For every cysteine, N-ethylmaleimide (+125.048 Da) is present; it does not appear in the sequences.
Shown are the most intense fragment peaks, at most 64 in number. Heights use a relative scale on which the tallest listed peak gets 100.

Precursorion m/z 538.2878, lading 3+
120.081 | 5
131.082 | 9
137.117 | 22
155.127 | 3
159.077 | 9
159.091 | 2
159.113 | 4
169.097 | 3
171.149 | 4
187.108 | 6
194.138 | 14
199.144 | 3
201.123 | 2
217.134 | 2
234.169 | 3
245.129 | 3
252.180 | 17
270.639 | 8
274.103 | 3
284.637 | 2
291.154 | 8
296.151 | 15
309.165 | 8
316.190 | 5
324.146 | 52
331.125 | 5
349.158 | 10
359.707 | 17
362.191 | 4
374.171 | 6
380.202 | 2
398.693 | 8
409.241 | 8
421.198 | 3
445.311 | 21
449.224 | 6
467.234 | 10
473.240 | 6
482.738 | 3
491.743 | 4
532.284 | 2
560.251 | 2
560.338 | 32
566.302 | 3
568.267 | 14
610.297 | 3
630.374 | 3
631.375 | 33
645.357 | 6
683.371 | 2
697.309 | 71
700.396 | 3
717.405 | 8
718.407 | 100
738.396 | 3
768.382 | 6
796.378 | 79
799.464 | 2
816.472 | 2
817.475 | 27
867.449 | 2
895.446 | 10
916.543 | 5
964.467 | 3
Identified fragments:
120.081	imm. F
131.082	int. SA-CO
137.117	y1-H2O
155.127	y1
159.077	int. SA
159.091	imm. W
159.113	int. VS-CO
169.097	int. VS-H2O
171.149	int. VV-CO
187.108	int. VS
194.138	int. GK[Label:13C(6)15N(2)]
199.144	int. VV
217.134	int. PF-CO
234.169	y2-H2O
245.129	int. PF
252.180	y2
274.103	int. SAD
284.637	b4^2
296.151	a2
309.165	int. DGK[Label:13C(6)15N(2)]
316.190	y6^2
324.146	b2
331.125	int. SADG
349.158	b5^2
359.707	y7^2
374.171	int. PFE
380.202	int. ADGK[Label:13C(6)15N(2)]
398.693	b6^2
409.241	y8^2
421.198	b3
445.311	y4
473.240	int. PFEV
482.738	b8-H2O^2
491.743	b8^2
532.284	precursor-H2O^3
560.251	int. WPFE
560.338	y5
568.267	b4
631.375	y6
645.357	y12^2
697.309	b5
700.396	y7-H2O
718.407	y7
738.396	y13^2
768.382	a6
796.378	b6
799.464	y8-H2O
817.475	y8
867.449	a7
895.446	b7
916.543	y9
964.467	b8-H2O
Suggested sequence: HWPFEVVSADGK[Label:13C(6)15N(2)]PK[Label:13C(6)15N(2)]
Est. probability: 0.99
Modified residues: a heavy SILAC label on K12 and a heavy SILAC label on K14
Molecular formula: C63[13C]12H109N15[15N]4O20
Calculated monoisotopic mass: 1611.8380 Da
Mass error: +2.2 ppm
Share of listed intensity explained: 92%
Species: Drosophila melanogaster
Order not shown by the fragments: G11-K12

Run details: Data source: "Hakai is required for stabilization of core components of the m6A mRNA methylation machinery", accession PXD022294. The origin of the sample is Drosophila melanogaster. The sample: strain: S2R+; material: cells; silac mix: Hakai knockdown (heavy) vs lacZ control knockdown (light), forward. Enzyme used for proteolysis: trypsin. Acquired on Q Exactive Plus with HCD.